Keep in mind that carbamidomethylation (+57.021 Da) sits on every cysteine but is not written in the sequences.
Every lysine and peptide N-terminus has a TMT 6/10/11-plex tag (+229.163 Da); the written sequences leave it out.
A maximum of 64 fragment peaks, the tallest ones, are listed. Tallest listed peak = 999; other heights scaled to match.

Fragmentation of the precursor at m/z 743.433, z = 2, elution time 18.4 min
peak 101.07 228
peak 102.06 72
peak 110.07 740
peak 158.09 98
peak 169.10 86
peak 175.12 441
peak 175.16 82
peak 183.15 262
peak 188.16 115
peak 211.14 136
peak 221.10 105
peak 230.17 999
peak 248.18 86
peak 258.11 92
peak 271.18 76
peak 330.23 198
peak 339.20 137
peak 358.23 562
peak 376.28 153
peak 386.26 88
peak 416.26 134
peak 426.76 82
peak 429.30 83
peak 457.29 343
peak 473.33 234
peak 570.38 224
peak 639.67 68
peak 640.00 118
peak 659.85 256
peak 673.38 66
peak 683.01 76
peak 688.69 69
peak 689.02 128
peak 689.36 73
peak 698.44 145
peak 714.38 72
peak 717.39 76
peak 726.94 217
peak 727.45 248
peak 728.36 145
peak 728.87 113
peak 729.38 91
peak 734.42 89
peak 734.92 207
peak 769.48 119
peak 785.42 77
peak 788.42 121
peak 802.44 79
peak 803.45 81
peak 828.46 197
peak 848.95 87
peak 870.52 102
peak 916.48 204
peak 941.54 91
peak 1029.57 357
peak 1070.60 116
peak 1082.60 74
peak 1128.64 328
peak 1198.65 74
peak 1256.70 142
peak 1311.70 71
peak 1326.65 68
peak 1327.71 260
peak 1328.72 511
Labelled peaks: 101.07 = imm. Q, 102.06 = imm. E, 158.09 = y1-NH3, 175.12 = y1, 230.17 = tag ion, 271.18 = y2-NH3, 330.23 = a1, 358.23 = b1, 416.26 = y3, 429.30 = a2, 457.29 = b2, 570.38 = b3, 698.44 = b4, 717.39 = y6, 734.42 = precursor-H2O 2+, 734.92 = precursor-NH3 2+, 769.48 = b5, 788.42 = y7, 870.52 = b6, 916.48 = y8, 1029.57 = y9, 1070.60 = b8, 1128.64 = y10, 1198.65 = b9
Peptide: QVIQATAEQIR
Probability correct: 99%
Elemental formula: C61[13C]4H113N18[15N]O20
Share of listed intensity explained: 48%
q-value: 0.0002
Organism: Gallus gallus
Neutral mass: 1484.851 Da
Order not shown by the fragments: A7-E8

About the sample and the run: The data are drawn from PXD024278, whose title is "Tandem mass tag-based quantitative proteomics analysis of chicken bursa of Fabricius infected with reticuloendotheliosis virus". Sampled organism(s): Gallus gallus. Sample conditions: strain: specific-pathogen-free chicken; material: bursa of Fabricius; fraction: 5. The proteins were cleaved with trypsin. Setup: Q Exactive Plus, HCD.